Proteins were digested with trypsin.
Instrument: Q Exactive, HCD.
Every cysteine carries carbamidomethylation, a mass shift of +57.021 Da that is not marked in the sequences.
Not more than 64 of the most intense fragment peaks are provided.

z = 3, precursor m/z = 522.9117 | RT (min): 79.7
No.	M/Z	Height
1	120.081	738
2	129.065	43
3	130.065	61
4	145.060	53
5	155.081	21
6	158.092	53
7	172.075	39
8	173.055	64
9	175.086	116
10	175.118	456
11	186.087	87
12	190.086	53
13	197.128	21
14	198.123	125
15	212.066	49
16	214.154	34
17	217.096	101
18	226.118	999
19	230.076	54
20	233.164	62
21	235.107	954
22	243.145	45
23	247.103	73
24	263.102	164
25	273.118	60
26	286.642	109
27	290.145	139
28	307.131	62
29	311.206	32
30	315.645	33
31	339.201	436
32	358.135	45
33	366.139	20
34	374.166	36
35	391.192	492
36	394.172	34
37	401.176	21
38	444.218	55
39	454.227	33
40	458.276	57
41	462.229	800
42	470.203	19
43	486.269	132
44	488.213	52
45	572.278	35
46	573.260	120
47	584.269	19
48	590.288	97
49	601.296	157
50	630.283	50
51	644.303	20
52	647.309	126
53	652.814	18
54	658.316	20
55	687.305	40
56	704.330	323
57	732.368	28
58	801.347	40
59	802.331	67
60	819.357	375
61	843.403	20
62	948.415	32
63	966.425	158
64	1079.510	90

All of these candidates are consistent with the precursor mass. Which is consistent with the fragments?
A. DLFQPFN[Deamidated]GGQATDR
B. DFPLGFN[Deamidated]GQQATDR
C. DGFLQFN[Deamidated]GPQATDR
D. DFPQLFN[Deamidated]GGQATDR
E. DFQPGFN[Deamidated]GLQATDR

(D)
Tally of matched b and y ions: 10 for A, 7 for B, 6 for C, 14 for D and 9 for E.

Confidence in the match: 99%
Fragment matches:
- y1, 175.118
- y2, 290.145
- y3, 391.192
- y4, 462.229
- y5, 590.288
- y6, 647.309
- y7, 704.330
- y8, 819.357
- y9, 966.425
- y10, 1079.510
- y12^2, 652.814
- b2, 263.102
- b4, 488.213
- b5, 601.296
- y1-17, 158.092
- y2-17, 273.118
- y3-17, 374.166
- y4-18, 444.218
- y5-18, 572.278
- y5-17, 573.260
- y5-18^2, 286.642
- y6-17, 630.283
- y6-17^2, 315.645
- y7-17, 687.305
- y8-18, 801.347
- y8-17, 802.331
- y8-18^2, 401.176
- y9-18, 948.415
- y12-17^2, 644.303
- b4-18, 470.203
- b5-17, 584.269
- a2, 235.107
- internal-N[Deamidated]G-28, 145.060
- internal-N[Deamidated]G, 173.055
- internal-GQ, 186.087
- internal-PQ-28, 198.123
- internal-PQ, 226.118
- internal-N[Deamidated]GG, 230.076
- internal-PQL, 339.201
- internal-N[Deamidated]GGQ, 358.135
- internal-FPQL, 486.269
- internal-PQLFN[Deamidated]G, 658.316
- F immonium, 120.081